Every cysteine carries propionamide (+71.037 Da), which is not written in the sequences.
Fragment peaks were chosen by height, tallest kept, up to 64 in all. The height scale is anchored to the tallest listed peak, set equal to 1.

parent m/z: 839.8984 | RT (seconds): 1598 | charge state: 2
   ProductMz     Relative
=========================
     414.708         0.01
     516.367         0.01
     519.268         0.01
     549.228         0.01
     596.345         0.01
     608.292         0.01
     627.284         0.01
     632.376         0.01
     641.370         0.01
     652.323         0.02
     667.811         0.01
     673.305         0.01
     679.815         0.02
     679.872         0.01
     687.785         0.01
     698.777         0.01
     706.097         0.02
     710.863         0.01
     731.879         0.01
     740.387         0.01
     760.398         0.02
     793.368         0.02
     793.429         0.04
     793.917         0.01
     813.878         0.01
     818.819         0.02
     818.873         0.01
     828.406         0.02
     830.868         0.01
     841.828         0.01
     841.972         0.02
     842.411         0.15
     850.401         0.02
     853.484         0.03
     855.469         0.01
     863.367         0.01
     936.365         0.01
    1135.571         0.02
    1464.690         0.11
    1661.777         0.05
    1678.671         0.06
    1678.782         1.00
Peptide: VDLESEREVSSSEGR, 60%
Observed mass: 1677.782 Da
Assignments: 1678.782 prec+; 1464.690 y13+; 850.401 y8+; 673.305 b6+

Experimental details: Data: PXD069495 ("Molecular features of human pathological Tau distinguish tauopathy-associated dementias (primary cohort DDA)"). The sample was taken from Homo sapiens. Sample conditions: material: cerebral cortex; clinical group: chronic traumatic encephalopathy; extract: sarkosyl-insoluble fraction. The protein sample was treated with trypsin for digestion. Recorded on timsTOF Pro.